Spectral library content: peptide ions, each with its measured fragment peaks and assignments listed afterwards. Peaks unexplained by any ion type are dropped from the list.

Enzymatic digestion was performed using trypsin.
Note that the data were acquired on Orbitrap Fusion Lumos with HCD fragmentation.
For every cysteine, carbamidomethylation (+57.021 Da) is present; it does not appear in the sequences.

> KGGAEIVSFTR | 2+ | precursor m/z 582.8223
[120.081,435] <Imm-F>
[158.092,203] <y1-NH3>
[175.119,913] <y1>
[226.119,399] <b3-NH3>
[510.267,242] <y4>
[609.334,281] <y5>
[722.419,440] <y6>
[851.463,241] <y7>
[979.518,176] <y9>
[1036.540,999] <y10>
Confidence: high

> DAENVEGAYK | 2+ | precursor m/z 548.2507
[129.101,771] <y1-H2O>
[130.085,294] <y1-NH3>
[136.075,299] <Imm-Y>
[147.112,579] <y1>
[159.075,999] <a2>
[187.070,572] <b2>
[226.081,141] <EN-H2O internal>
[244.092,150] <EN internal>
[258.107,170] <EGA internal>
[310.174,284] <y2>
[316.113,185] <b3>
[438.232,416] <y4>
[567.274,505] <y5>
[666.343,278] <y6>
[780.384,370] <y7>
[892.402,148] <y8-NH3>
[909.426,302] <y8>
Confidence: high

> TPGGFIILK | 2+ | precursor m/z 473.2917
[120.080,894] <Imm-F>
[129.102,700] <y1-H2O>
[130.086,318] <y1-NH3>
[147.112,622] <y1>
[171.112,439] <a2>
[199.107,224] <b2>
[212.103,321] <PGG internal>
[260.196,392] <y2>
[359.171,265] <PGGF internal>
[375.202,251] <GGFI internal>
[422.767,999] <y8^2>
[747.474,744] <y7>
Confidence: high

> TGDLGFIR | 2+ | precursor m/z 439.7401
[120.080,58] <Imm-F>
[131.081,25] <a2>
[158.092,34] <y1-NH3>
[175.118,183] <y1>
[205.097,31] <GF internal>
[256.092,473] <b3-H2O>
[271.176,108] <y2-NH3>
[274.102,110] <b3>
[288.202,50] <y2>
[318.180,51] <LGF internal>
[435.270,90] <y3>
[475.265,50] <y4-NH3>
[492.291,999] <y4>
[588.348,25] <y5-NH3>
[605.374,552] <y5>
Confidence: high

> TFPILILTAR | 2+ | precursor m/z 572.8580
[120.081,276] <Imm-F>
[175.119,119] <y1>
[221.128,999] <a2>
[249.123,144] <b2>
[324.228,197] <PIL internal>
[347.204,111] <y3>
[437.312,83] <PILI internal>
[448.801,191] <y8^2>
[460.288,252] <y4>
[686.456,879] <y6>
[799.539,183] <y7>
[896.592,602] <y8>
Confidence: high